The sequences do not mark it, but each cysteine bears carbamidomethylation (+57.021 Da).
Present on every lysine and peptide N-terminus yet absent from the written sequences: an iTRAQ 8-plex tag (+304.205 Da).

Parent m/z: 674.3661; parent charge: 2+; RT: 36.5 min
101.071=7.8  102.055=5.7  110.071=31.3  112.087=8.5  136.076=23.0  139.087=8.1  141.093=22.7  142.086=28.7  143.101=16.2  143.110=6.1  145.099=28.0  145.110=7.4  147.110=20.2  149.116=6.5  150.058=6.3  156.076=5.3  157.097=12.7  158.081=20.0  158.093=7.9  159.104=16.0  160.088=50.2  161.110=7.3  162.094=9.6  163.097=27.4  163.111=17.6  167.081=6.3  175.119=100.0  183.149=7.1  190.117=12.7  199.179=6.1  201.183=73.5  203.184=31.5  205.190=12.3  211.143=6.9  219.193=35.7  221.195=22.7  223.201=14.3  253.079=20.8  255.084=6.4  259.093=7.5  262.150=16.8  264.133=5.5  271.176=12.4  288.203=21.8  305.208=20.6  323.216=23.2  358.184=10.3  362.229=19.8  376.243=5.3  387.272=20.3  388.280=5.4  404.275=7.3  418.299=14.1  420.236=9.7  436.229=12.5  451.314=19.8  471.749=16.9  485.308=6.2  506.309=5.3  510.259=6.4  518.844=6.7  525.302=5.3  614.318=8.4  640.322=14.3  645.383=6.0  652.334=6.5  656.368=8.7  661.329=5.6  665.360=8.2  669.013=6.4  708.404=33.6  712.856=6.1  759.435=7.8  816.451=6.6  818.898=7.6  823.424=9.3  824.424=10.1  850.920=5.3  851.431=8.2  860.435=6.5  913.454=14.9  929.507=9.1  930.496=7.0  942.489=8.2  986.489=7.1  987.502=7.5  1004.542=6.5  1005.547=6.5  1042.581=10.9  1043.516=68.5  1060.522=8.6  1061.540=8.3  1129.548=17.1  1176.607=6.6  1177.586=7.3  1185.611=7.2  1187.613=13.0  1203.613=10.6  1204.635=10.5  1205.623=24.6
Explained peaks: {"y1 +R": 175.119, "y2 +I": 288.203, "y4 +AF": 506.309, "y6 +TT": 708.404, "y7 +D": 823.424, "y8 +Y": 986.489, "b1 +G": 362.229, "b2 +Y": 525.302, "b3 +D": 640.322, "b6 +TTA": 913.454, "b7 +F": 1060.522, "y1-NH3": 158.093, "y2-NH3": 271.176, "b5-H2O": 824.424, "precursor-H2O 2+": 665.360, "immonium R-NH3": 112.087, "immonium Y": 136.076}
Candidate: GYDTTAFIR
ID confidence: high, 99%
Modified residues: only the fixed ones | Error: +2.9 ppm | Intensity explained: 21% | Cleavages seen: 7 of 8 | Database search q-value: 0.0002 | Protein: Putative flavonol reductase/cinnamoyl-CoA reductase (C7M84_023409, A0A3R7MQQ2) | Position in protein: 35-43 | Taxon: Penaeus vannamei | Measured neutral mass: 1346.718 Da | Stretches of unproven order: none

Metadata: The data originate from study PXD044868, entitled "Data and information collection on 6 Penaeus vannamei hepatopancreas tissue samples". The analysed material came from Penaeus vannamei. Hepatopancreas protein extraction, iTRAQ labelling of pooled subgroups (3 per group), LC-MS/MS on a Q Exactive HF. Sample details: material: hepatopancreas; treatment: white spot syndrome virus infection; time: 12 h post infection. Digestion enzyme: trypsin. Note that the instrument was Q Exactive HF.